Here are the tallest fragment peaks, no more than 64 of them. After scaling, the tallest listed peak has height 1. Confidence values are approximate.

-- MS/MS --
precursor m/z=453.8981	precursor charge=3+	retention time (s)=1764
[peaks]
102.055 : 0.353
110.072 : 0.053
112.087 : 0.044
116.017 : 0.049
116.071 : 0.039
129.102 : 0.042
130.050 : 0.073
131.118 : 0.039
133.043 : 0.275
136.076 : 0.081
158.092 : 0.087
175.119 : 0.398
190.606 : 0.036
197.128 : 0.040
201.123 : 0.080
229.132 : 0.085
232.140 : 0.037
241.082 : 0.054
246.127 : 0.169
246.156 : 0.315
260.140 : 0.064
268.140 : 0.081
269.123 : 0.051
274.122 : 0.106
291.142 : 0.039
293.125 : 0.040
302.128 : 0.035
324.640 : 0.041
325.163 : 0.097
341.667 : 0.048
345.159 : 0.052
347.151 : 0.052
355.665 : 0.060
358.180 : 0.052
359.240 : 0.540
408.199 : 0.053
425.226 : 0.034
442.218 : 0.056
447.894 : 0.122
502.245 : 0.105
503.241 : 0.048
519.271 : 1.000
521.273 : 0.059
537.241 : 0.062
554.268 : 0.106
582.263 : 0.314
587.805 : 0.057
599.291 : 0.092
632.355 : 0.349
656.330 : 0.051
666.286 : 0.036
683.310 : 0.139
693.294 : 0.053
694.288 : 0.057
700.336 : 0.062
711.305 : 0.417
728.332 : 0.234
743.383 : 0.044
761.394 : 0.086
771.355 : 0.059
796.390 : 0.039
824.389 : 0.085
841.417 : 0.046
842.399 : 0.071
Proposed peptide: [Carbamidomethyl]-QRQEELC[Carbamidomethyl]LAR
Conf.: very low, 35%
Close rivals: QRQE[Carbamidomethyl]ELC[Carbamidomethyl]LAR (very low, 35%); anything else (very low, 30%)
The site of the modification is ambiguous.
Fragment ions for the first candidate: 519.27 [y4+] | 359.24 [y3+] | 711.31 [b5-NH3+] | 175.12 [y1+] | 102.06 [imm. E] | 632.36 [y5+] | 246.16 [y2+] | 582.26 [b4-NH3+] | 133.04 [imm. C(cam)] | 728.33 [b5+] | 246.13 [int(LC[Carbamidomethyl]-CO)] | 447.89 [precursor-H2O+++] | 274.12 [int(LC[Carbamidomethyl])] | 502.25 [y4-NH3+] | 325.16 [b2-NH3+] | 599.29 [b4+] | 158.09 [a1+] | 761.39 [y6+] | 824.39 [b6-NH3+] | 229.13 [y2-NH3+] | 260.14 [y4++] | 700.34 [a5+] | 355.67 [b5-H2O++] | 587.81 [y9++] | 345.16 [int(C[Carbamidomethyl]LA)] | 841.42 [b6+] | 743.38 [y6-H2O+] | 112.09 [imm. R-NH3] | 291.14 [b4-H2O++]

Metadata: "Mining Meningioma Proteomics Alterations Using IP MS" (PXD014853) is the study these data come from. organism=Homo sapiens. Recorded for this sample: material: brain tumor tissue lysate; treatment: immunoprecipitation with anti-ANXA2 antibody; extract: ANXA2 immunoprecipitate, SDS-PAGE separated. Enzyme: trypsin. Spectra from Q Exactive, fragmentation method HCD.